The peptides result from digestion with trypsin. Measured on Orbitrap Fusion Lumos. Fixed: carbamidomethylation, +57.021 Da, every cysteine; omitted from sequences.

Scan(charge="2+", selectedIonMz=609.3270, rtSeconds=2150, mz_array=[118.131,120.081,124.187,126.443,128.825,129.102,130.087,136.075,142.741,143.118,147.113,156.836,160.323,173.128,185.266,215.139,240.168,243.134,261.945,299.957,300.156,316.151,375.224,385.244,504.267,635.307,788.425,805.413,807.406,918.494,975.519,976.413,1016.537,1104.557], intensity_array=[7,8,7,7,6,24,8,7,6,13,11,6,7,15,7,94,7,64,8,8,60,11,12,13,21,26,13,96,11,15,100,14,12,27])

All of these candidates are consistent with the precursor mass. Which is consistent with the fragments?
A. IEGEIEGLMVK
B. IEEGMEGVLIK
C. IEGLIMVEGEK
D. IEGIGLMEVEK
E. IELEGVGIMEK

Answer: D
Matched b and y ions stand at 6 for A, 4 for B, 7 for C, 10 for D and 4 for E.

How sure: 0.99
Peak identities: y1-H2O at 129.102, y1-NH3 at 130.087, y1 at 147.113, a2 at 215.139, b2 at 243.134, b3 at 300.156, y3 at 375.224, y4 at 504.267, y5 at 635.307, y7 at 805.413, y8 at 918.494, y9 at 975.519, y10 at 1104.557